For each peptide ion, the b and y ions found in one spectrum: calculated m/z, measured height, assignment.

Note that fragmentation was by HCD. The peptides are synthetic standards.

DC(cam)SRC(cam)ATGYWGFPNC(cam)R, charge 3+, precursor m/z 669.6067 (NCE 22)
(273.626 0.190) [y4++]
(276.065 0.020) [b2]
(347.160 0.100) [y5++]
(426.160 0.020) [b7++]
(449.193 0.020) [y3]
(454.671 0.060) [b8++]
(468.711 0.290) [y7++]
(519.198 0.020) [b4]
(536.203 0.240) [b9++]
(546.245 0.980) [y4]
(550.243 0.070) [y8++]
(629.242 0.330) [b10++]
(657.753 0.460) [b11++]
(693.314 0.250) [y5]
(731.287 0.250) [b12++]
(750.335 1.000) [y6]
(851.313 0.070) [b7]
(866.378 0.050) [y14++]
(908.335 0.150) [b8]
(936.414 0.310) [y7]
(1071.398 0.570) [b9]
(1156.499 0.050) [y9]
(1257.478 0.020) [b10]
(1314.499 0.060) [b11]

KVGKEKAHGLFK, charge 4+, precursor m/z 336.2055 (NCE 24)
(147.113 0.090) [y1]
(232.647 0.020) [y4++]
(293.512 0.030) [b8+++]
(294.181 0.180) [y2]
(301.176 0.030) [y5++]
(350.214 0.030) [b10+++]
(353.210 0.030) [y9+++]
(372.217 0.360) [y10+++]
(399.236 0.070) [b11+++]
(400.742 0.060) [y7++]
(405.240 1.000) [y11+++]
(407.265 0.050) [y3]
(439.764 0.030) [b8++]
(464.287 0.200) [y4]
(465.264 0.080) [y8++]
(524.817 0.080) [b10++]
(557.822 0.310) [y10++]
(672.383 0.040) [y6]

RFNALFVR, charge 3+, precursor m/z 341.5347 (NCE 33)
(175.119 0.680) [y1]
(274.187 0.230) [y2]
(304.177 0.150) [b2]
(418.220 0.660) [b3]
(421.256 1.000) [y3]
(489.257 0.540) [b4]
(534.340 0.080) [y4]
(602.341 0.050) [b5]

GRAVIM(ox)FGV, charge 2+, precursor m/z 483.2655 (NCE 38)
(118.086 0.260) [y1]
(175.108 0.300) [y2]
(214.130 0.060) [b2]
(249.163 0.040) [b5++]
(285.167 0.070) [b3]
(322.176 0.070) [y3]
(322.681 0.110) [b6++]
(384.235 0.350) [b4]
(497.319 1.000) [b5]
(644.355 0.480) [b6]
(791.423 0.020) [b7]
(848.445 0.050) [b8]

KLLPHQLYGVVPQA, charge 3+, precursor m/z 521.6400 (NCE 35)
(218.114 0.170) [y2]
(242.186 0.030) [b2]
(315.166 0.930) [y3]
(355.270 0.140) [b3]
(359.224 0.190) [b6++]
(414.235 0.030) [y4]
(415.766 0.100) [b7++]
(497.298 0.110) [b8++]
(525.808 0.830) [b9++]
(575.343 1.000) [b10++]
(589.382 0.060) [b5]
(624.877 0.260) [b11++]
(673.403 0.020) [b12++]
(717.441 0.050) [b6]
(830.525 0.050) [b7]
(993.588 0.030) [b8]
(1050.609 0.210) [b9]
(1149.678 0.270) [b10]
(1248.746 0.030) [b11]

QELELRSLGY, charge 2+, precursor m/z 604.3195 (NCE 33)
(182.081 0.220) [y1]
(239.103 0.190) [y2]
(258.108 0.110) [b2]
(371.193 0.030) [b3]
(513.783 0.080) [b9++]
(595.320 1.000) [y5]
(708.404 0.380) [y6]
(837.446 0.350) [y7]
(950.531 0.470) [y8]
(969.536 0.010) [b8]
(1026.558 0.020) [b9]
(1079.573 0.070) [y9]

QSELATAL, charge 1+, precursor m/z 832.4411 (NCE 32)
(216.098 0.630) [b2]
(304.187 0.120) [y3]
(345.140 1.000) [b3]
(458.225 0.380) [b4]
(529.262 0.240) [b5]
(630.309 0.120) [b6]
(701.346 0.080) [b7]

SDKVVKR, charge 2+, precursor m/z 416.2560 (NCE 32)
(175.119 0.580) [y1]
(203.066 0.090) [b2]
(303.214 0.140) [y2]
(315.227 0.390) [y5++]
(331.161 0.040) [b3]
(372.740 0.140) [y6++]
(402.282 0.840) [y3]
(430.230 0.170) [b4]
(501.351 1.000) [y4]
(529.298 0.020) [b5]
(629.446 0.290) [y5]
(744.473 0.040) [y6]

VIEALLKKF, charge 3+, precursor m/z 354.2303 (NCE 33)
(166.086 0.300) [y1]
(213.160 0.130) [b2]
(268.184 0.030) [y4++]
(294.181 1.000) [y2]
(324.726 0.120) [y5++]
(342.202 0.030) [b3]
(360.244 0.120) [y6++]
(413.239 0.020) [b4]
(422.276 0.730) [y3]
(424.766 0.070) [y7++]
(481.308 0.030) [y8++]
(535.360 0.400) [y4]
(648.444 0.180) [y5]
(719.481 0.270) [y6]
(848.524 0.170) [y7]

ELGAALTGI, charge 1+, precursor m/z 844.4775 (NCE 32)
(189.123 0.086) [y2]
(243.134 0.259) [b2]
(290.171 0.358) [y3]
(300.155 0.321) [b3]
(371.193 0.432) [b4]
(403.255 0.086) [y4]
(442.230 1.000) [b5]
(555.314 0.222) [b6]
(656.361 0.148) [b7]
(713.383 0.148) [b8]

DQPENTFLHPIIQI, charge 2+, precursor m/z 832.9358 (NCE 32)
(132.102 0.060) [y1]
(244.093 1.000) [b2]
(260.160 0.430) [y2]
(341.146 0.390) [b3]
(373.245 0.190) [y3]
(470.188 0.030) [b4]
(486.329 0.010) [y4]
(583.381 0.590) [y5]
(584.231 0.020) [b5]
(711.393 0.450) [y12++]
(720.440 0.250) [y6]
(833.524 0.100) [y7]
(945.431 0.010) [b8]
(980.593 0.150) [y8]
(1081.641 0.110) [y9]
(1082.490 0.080) [b9]
(1195.683 0.210) [y10]
(1292.627 0.060) [b11]
(1324.726 0.060) [y11]
(1405.711 0.050) [b12]
(1421.779 0.210) [y12]

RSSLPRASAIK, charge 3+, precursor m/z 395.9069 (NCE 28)
(147.113 0.264) [y1]
(260.197 0.023) [y2]
(331.172 0.034) [b3]
(349.209 0.023) [b6++]
(428.243 0.092) [b8++]
(444.257 0.046) [b4]
(463.762 1.000) [b9++]
(515.306 0.023) [y10++]
(520.304 0.816) [b10++]
(926.517 0.011) [b9]

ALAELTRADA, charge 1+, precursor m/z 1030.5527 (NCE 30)
(185.128 0.060) [b2]
(256.166 0.080) [b3]
(385.208 0.270) [b4]
(432.220 0.040) [y4]
(498.292 0.070) [b5]
(533.268 0.080) [y5]
(599.340 0.080) [b6]
(646.352 0.280) [y6]
(755.441 0.210) [b7]
(775.394 0.040) [y7]
(941.505 1.000) [b9]
(959.516 0.720) [y9]

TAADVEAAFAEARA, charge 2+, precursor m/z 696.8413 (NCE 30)
(173.092 0.650) [b2]
(244.129 0.210) [b3]
(246.156 0.050) [y2]
(317.193 0.180) [y3]
(359.156 0.560) [b4]
(446.236 0.140) [y4]
(458.225 0.170) [b5]
(517.273 0.270) [y5]
(575.280 0.010) [y11++]
(587.267 0.080) [b6]
(658.304 0.060) [b7]
(664.341 0.470) [y6]
(729.341 0.020) [b8]
(735.378 0.540) [y7]
(806.416 0.720) [y8]
(935.458 1.000) [y9]
(947.447 0.040) [b10]
(1034.526 0.250) [y10]
(1076.490 0.040) [b11]
(1149.553 0.290) [y11]
(1220.591 0.240) [y12]